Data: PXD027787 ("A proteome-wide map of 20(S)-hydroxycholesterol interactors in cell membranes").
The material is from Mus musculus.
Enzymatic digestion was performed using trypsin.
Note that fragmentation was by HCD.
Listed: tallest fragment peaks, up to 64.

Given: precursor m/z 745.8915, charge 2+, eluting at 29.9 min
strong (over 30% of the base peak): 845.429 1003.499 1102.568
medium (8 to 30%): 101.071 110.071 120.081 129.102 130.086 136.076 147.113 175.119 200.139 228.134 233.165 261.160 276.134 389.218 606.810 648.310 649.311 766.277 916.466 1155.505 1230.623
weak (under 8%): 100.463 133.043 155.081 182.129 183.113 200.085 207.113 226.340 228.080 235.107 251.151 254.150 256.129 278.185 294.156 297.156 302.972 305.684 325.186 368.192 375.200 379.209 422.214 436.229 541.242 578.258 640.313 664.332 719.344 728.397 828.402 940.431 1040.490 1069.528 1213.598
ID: LFQVSAPVSQQMR - 99%
Mods: none | Mass error: -1.8 ppm | Matched intensity: 70% | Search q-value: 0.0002 | Neutral mass: 1489.768 Da | Order not fixed by the main ion series: L1-F2, P7-V8, S9-M12
Ion assignments:
y1 +R: 175.12
y5: 649.31
y7 +PV: 845.43
y8 +A: 916.47
y9 +S: 1003.50
y10 +V: 1102.57
y11 +Q: 1230.62
b2 +LF: 261.16
b3 +Q: 389.22
y7-NH3: 828.40
y11-NH3: 1213.60
y11-H2O++: 606.81
a2: 233.17
QV-CO internal: 200.14
QV internal: 228.13
SAP internal: 256.13
FQ internal: 276.13
FQV internal: 375.20
Q immonium: 101.07
F immonium: 120.08